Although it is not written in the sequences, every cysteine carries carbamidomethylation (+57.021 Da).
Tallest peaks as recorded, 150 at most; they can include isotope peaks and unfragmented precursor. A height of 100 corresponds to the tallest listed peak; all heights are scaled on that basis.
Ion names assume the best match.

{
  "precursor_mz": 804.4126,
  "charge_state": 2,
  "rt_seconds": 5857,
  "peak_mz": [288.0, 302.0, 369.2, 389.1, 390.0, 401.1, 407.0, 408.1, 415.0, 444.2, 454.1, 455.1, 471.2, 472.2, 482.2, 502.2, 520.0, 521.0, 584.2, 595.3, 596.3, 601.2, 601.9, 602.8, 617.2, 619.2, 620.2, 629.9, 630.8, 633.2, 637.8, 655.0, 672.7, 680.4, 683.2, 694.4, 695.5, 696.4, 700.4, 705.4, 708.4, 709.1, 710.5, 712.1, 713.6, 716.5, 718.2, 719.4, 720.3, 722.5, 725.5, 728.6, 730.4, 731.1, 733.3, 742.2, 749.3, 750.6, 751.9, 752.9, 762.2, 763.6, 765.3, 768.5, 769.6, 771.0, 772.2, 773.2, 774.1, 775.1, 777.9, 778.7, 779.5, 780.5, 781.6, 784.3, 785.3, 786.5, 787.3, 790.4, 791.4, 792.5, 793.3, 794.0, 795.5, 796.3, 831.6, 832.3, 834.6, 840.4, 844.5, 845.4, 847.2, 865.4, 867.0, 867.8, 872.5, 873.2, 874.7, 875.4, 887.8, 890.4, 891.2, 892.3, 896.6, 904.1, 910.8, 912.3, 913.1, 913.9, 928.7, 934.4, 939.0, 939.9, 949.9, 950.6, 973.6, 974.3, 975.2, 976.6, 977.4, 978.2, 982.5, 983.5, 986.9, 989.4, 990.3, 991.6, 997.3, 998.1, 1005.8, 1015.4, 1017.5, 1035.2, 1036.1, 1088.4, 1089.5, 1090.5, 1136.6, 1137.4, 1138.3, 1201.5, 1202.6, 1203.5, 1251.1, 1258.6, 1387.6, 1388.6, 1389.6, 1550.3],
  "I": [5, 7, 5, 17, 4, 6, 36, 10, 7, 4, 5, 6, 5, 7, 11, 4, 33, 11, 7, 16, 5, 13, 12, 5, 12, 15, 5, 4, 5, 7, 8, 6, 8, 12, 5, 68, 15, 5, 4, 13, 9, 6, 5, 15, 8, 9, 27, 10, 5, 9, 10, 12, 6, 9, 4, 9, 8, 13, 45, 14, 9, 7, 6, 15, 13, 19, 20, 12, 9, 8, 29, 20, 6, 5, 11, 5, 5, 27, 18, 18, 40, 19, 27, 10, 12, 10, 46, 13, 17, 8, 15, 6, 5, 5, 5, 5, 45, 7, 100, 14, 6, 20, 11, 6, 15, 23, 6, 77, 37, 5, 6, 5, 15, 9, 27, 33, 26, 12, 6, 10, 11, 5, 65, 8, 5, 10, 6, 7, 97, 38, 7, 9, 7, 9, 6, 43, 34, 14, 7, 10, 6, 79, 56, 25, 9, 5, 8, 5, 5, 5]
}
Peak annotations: 407.0 (y4), 520.0 (y5), 633.2 (y6), 762.2 (y7), 890.4 (y8), 989.4 (y9), 1136.6 (y10), 401.1 (b4), 472.2 (b5), 619.2 (b6), 718.2 (b7), 1088.4 (b10), 1201.5 (b11), 1258.6 (b12), 1387.6 (b13), 694.4 (b13++), 751.9 (b14++), 454.1 (b5-H2O), 302.0 (a3), 444.2 (a5), 601.2 (b6-H2O or b11++), 795.5 (precursor-H2O++), 408.1 (y4 M+1), 521.0 (y5 M+1), 620.2 (b6 M+1), 719.4 (b7 M+1), 891.2 (y8 M+1), 990.3 (y9 M+1), 1089.5 (b10 M+1), 1202.6 (b11 M+1), 1388.6 (b13 M+1)
Sequence: TDIAAFVKEILGEDS
How sure: very strong
Close rivals: none
Chemical formula: C71H114N16O26 | Theoretical neutral mass: 1606.8090 Da | Precursor mass error: +1.0 ppm | Share of listed intensity explained: 27% | Bond coverage: 11 of 14 | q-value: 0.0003 | Measured neutral mass: 1606.811 Da | Stretches of unproven order: T1-A4

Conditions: The protein sample was treated with trypsin for digestion. Precursors were fragmented using CID. MS2 resolution: low (0.5 m/z tolerance).